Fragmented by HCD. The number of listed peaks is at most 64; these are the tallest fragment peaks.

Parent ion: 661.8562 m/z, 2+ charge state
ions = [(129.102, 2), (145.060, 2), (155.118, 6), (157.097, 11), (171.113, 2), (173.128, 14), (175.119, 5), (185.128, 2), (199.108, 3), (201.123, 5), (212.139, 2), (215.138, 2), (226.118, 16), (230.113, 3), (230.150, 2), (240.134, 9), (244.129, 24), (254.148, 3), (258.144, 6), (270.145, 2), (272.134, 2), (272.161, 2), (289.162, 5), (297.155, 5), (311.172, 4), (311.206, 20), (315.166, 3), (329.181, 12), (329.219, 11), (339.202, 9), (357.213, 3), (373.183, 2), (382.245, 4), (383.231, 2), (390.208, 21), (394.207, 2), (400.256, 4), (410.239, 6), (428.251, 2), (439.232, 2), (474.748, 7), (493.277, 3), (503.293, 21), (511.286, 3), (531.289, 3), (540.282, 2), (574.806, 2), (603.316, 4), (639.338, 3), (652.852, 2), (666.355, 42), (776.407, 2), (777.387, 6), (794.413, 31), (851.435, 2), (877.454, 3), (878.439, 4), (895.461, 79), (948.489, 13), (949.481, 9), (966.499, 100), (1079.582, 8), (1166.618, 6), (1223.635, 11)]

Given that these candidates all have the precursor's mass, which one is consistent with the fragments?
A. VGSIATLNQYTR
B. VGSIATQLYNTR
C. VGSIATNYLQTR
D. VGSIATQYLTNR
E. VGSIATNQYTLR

D, VGSIATQYLTNR.

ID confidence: 0.99
Assigned peaks:
129.102: a2
145.060: GS internal
157.097: b2
173.128: SI-CO internal
175.119: y1
185.128: IA internal
201.123: SI internal
215.138: LT internal
226.118: b3-H2O
230.113: TQ internal
240.134: GSI-H2O internal
244.129: b3
254.148: SIA-H2O internal
258.144: GSI internal
272.134: y2-NH3
272.161: SIA internal
289.162: y2
311.172: LTN-H2O internal
329.181: LTN internal
329.219: a4
339.202: b4-H2O
357.213: b4
373.183: y3-NH3
390.208: y3
400.256: a5
410.239: b5-H2O
428.251: b5
439.232: y7-H2O++
474.748: y8-H2O++
503.293: y4
511.286: b6-H2O
531.289: y9-H2O++
574.806: y10-H2O++
603.316: y11-H2O++
652.852: precursor-H2O++
666.355: y5
776.407: y6-H2O
777.387: y6-NH3
794.413: y6
877.454: y7-H2O
878.439: y7-NH3
895.461: y7
948.489: y8-H2O
949.481: y8-NH3
966.499: y8
1079.582: y9
1166.618: y10
1223.635: y11